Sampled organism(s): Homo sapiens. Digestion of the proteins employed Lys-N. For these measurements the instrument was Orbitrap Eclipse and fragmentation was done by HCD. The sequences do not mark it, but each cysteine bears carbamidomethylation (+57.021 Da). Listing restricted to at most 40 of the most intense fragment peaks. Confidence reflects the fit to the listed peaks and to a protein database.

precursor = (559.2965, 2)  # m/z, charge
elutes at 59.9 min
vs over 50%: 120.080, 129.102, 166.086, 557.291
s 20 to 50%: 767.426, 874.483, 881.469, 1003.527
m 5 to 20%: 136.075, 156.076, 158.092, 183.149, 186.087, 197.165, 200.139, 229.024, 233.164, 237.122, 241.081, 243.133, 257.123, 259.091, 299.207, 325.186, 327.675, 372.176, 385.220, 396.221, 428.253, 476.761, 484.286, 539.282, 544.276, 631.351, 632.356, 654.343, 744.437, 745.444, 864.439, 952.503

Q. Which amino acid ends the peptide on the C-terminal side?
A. Phenylalanine (F).

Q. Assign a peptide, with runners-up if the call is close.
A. KAVEEPLNAF
Conf.: 0.99

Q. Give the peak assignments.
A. 120.08 [imm F], 158.09 [int NA-CO], 166.09 [y1], 186.09 [int NA], 200.14 [b2], 237.12 [y2], 241.08 [int EE-H2O], 259.09 [int EE], 299.21 [b3], 325.19 [int PLN], 327.68 [b6++], 396.22 [int PLNA], 428.25 [b4], 476.76 [b9++], 539.28 [b5-H2O], 544.28 [y5-NH3], 557.29 [b5], 654.34 [b6], 767.43 [b7], 864.44 [b8-NH3], 881.47 [b8], 952.50 [b9]